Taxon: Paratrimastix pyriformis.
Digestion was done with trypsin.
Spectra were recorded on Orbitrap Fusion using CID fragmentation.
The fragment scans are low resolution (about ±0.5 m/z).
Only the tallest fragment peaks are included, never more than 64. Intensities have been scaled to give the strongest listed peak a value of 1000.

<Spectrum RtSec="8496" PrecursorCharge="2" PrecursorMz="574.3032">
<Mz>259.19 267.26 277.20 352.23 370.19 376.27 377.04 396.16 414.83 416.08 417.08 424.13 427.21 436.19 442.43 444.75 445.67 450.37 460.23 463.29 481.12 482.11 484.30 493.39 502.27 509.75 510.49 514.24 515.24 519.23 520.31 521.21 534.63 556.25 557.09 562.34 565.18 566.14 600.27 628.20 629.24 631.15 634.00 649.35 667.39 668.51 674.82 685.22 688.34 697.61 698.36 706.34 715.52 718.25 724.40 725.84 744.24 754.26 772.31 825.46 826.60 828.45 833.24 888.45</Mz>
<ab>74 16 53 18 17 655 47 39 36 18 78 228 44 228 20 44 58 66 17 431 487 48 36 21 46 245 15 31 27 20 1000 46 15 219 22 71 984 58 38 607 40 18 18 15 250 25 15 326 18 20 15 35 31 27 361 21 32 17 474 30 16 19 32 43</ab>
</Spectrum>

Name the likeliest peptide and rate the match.
(ac)-SFFGFGSK(tmt) [0.99]

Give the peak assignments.
259.19: b2-H2O, 277.20: b2, 376.27: y1, 396.16: a3, 424.13: b3, 436.19: y6^2, 463.29: y2, 481.12: b4, 482.11: b4 isotope, 502.27: y3-H2O, 509.75: y7^2, 520.31: y3, 521.21: y3 isotope, 565.18: precursor-H2O^2, 600.27: a5, 628.20: b5, 629.24: b5 isotope, 667.39: y4, 668.51: y4 isotope, 685.22: b6, 706.34: y5-H2O, 724.40: y5, 772.31: b7